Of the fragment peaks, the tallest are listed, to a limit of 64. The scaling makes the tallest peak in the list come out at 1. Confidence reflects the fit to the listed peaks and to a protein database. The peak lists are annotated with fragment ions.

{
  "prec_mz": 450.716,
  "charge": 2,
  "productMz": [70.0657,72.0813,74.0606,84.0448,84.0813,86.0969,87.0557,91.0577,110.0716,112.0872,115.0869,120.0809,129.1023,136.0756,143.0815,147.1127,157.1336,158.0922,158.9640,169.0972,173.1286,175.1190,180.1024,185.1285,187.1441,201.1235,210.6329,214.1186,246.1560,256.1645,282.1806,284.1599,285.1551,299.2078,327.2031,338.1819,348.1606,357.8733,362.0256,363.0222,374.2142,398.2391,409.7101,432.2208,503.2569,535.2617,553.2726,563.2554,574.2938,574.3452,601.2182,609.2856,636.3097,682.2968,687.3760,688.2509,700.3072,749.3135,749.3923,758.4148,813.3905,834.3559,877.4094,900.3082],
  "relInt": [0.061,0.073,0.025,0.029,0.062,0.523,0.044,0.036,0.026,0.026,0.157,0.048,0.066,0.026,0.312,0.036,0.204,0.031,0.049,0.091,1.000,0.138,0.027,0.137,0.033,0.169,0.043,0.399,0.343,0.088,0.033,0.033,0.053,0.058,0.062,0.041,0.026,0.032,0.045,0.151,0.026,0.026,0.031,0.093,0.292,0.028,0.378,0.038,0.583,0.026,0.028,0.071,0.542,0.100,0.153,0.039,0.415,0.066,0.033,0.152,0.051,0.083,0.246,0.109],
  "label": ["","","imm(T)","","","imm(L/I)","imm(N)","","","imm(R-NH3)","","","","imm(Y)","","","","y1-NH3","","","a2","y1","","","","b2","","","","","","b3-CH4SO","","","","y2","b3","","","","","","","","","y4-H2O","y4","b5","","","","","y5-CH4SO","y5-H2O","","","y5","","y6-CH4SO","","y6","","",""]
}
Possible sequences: {"SLM[Oxidation]TNYR": "99%"}
Mods: oxidation on M3
Elemental formula: C37H61N11O13S
Backbone bonds with an ion: 5 of 6
From protein: Putative radical SAM domain protein (NVIE_007950, A0A060HI89)
Residues: 16-22
Protein's organism: Nitrososphaera viennensis

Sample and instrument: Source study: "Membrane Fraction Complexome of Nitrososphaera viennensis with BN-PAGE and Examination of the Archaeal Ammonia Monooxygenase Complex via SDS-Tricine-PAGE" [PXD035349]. Organism: Nitrososphaera viennensis EN76. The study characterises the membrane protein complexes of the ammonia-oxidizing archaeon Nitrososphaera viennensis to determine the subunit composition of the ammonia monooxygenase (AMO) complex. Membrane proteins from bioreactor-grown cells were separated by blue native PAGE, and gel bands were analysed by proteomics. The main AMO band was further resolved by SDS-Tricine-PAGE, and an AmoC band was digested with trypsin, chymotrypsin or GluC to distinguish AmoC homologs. Cleaved with trypsin. The measurements were made on Q Exactive HF. Note that fragments of known charge are reported as if singly charged.